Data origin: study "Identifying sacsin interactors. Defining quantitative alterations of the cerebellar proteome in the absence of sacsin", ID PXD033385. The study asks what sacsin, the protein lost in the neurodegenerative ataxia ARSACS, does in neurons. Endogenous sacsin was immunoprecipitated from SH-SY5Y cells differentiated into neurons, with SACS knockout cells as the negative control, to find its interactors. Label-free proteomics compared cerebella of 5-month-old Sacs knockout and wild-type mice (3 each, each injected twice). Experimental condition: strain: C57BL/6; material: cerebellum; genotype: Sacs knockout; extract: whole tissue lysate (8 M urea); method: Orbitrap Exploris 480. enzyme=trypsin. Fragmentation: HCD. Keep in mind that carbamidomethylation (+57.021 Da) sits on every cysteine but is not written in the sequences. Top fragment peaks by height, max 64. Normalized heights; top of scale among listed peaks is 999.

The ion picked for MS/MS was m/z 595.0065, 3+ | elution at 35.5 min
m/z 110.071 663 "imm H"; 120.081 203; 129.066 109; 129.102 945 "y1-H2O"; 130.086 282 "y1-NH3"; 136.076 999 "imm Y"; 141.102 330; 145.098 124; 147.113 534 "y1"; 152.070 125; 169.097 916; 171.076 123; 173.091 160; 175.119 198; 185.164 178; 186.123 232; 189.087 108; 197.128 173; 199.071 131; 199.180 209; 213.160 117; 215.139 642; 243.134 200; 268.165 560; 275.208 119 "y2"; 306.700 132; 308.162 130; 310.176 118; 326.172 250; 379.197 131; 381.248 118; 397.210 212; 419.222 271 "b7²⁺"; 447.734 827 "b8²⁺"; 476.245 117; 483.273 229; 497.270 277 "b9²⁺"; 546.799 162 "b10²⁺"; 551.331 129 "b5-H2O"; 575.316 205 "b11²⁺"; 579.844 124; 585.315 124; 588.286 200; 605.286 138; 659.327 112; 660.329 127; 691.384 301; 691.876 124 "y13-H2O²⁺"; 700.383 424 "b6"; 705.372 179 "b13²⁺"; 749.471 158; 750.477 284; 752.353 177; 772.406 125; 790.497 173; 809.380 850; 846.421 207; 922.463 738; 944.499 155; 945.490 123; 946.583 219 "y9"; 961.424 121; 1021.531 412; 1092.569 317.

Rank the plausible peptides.
IRIDAMHGVVGPYVKK
ID confidence: 99%

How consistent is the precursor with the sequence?
We calculate m/z 595.0064, so the error is +0.1 ppm.

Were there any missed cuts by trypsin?
2 left uncut: after R2 and K15.